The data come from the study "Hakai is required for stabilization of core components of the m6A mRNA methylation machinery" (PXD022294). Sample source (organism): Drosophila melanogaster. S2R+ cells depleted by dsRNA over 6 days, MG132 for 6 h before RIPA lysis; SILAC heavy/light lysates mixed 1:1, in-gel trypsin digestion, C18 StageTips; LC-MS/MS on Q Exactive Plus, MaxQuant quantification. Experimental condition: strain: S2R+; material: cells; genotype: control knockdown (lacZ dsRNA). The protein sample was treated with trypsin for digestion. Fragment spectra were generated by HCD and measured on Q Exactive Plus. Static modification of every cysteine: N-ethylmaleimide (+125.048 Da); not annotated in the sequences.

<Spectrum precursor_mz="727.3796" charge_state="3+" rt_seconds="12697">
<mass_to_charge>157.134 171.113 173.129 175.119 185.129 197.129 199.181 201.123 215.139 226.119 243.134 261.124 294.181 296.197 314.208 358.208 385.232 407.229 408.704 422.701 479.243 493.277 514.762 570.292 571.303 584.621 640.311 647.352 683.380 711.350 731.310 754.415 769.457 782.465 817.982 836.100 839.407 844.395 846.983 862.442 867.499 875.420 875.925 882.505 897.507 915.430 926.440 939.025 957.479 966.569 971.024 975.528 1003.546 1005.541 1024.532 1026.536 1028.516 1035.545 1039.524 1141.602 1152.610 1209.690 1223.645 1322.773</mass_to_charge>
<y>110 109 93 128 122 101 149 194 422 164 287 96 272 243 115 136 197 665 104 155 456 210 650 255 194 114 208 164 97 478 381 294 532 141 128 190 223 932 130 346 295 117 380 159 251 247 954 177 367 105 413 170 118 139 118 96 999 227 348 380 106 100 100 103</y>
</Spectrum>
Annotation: 294.18 (y2+ +FK), 493.28 (y4+ +AQ), 640.31 (y5+ +M(ox)), 711.35 (y6+ +A), 839.41 (y7+ +Q), 926.44 (y8+ +S), 1039.52 (y9+ +L), 1152.61 (y10+ +L), 1223.65 (y11+ +A), 731.31 (b7+), 844.40 (b8+ +I), 422.70 (b8++), 957.48 (b9+ +I), 479.24 (b9++), 1028.52 (b10+ +A), 514.76 (b10++), 1141.60 (b11+ +L), 571.30 (b11++), 647.35 (y6-CH4SO+), 862.44 (y8-CH4SO+), 975.53 (y9-CH4SO+), 157.13 (int AI-CO), 173.13 (int LS-CO), 185.13 (int AI), 201.12 (int LS), 296.20 (int LLS-H2O), 314.21 (int LLS)
Sequences that fit:
* SYNHSAAIIALLSQAM(ox)AQFK | confident
Modifications: oxidation on M16; Formula: C97H154N26O29S; Backbone bonds with an ion: 11 of 19; Neutral mass: 2179.117 Da; Residues whose order the peaks leave open: S1-A7, A17-Q18, F19-K20